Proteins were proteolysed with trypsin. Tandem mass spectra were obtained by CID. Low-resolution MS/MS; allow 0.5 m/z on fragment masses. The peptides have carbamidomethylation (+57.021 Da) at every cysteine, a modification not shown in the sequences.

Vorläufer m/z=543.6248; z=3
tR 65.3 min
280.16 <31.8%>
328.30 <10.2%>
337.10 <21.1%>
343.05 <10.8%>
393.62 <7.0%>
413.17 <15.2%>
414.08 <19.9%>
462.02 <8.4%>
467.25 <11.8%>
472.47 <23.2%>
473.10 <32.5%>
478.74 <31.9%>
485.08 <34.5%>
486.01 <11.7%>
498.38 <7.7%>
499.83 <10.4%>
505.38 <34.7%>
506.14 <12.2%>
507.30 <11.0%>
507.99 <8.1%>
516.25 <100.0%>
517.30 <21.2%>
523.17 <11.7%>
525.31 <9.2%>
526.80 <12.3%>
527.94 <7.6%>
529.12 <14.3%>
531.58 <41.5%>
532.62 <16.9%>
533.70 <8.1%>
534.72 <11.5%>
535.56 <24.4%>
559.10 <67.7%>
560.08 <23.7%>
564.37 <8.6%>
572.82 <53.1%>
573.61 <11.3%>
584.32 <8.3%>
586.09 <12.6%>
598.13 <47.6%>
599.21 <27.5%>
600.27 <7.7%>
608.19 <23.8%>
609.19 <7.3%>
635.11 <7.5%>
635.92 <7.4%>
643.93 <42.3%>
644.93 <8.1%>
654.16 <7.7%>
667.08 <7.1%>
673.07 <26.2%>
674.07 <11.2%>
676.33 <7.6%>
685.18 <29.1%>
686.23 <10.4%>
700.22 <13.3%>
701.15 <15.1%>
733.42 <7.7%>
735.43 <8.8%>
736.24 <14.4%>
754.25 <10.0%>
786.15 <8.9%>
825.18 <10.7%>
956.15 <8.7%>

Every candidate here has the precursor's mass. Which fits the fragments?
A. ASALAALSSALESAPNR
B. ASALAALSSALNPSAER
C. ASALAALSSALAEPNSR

Choice B (ASALAALSSALNPSAER). The number of matched b and y ions is 17 for A, 20 for B and 18 for C.

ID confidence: 99%
Assignments:
- 280.16: y(5)(2+)
- 337.10: y(6)(2+)
- 343.05: b(4)
- 393.62: y(7)(2+)
- 413.17: b(10)-H2O(2+)
- 414.08: b(5)
- 462.02: y(4)
- 473.10: y(9)(2+)
- 478.74: b(11)(2+)
- 485.08: b(6)
- 486.01: b(6) iso1
- 516.25: y(10)(2+)
- 526.80: b(12)-H2O(2+)
- 535.56: b(12)(2+)
- 559.10: y(5)
- 560.08: y(5) iso1
- 572.82: y(11)(2+)
- 584.32: b(13)(2+)
- 598.13: b(7)
- 608.19: y(12)(2+)
- 643.93: y(13)(2+)
- 654.16: b(15)-H2O(2+)
- 673.07: y(6)
- 674.07: y(6) iso1
- 685.18: b(8)
- 686.23: b(8) iso1
- 700.22: y(14)(2+)
- 736.24: y(15)(2+)
- 754.25: b(9)-H2O
- 786.15: y(7)